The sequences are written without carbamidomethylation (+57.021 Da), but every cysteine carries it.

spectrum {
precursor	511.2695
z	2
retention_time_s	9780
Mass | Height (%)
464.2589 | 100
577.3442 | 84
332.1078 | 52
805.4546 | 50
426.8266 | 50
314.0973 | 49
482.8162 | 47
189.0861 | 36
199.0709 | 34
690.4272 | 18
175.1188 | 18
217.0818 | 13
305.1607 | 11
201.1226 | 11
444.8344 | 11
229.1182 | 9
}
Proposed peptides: {"DTDLLAAFR": "70%", "DTDILAAFR": "30%"}
I/L variants: identical fragment masses.
Measured neutral mass: 1020.524 Da
What each peak is, taking the likeliest candidate: 175.1188: y1, 189.0861: a2, 199.0709: b2-H2O, 201.1226: internal-DL-CO, 217.0818: b2, 229.1182: internal-DL, 305.1607: y2-NH3, 314.0973: b3-H2O, 332.1078: b3, 464.2589: y4, 577.3442: y5, 690.4272: y6, 805.4546: y7

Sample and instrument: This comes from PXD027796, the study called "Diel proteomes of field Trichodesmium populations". Experimental condition: organism: Trichodesmium; material: colonies of mixed morphology; setting: open ocean surface, subtropical Atlantic; extract: SDS protein extract, tryptic digest. The protease here was trypsin. Instrument used: Q Exactive HF.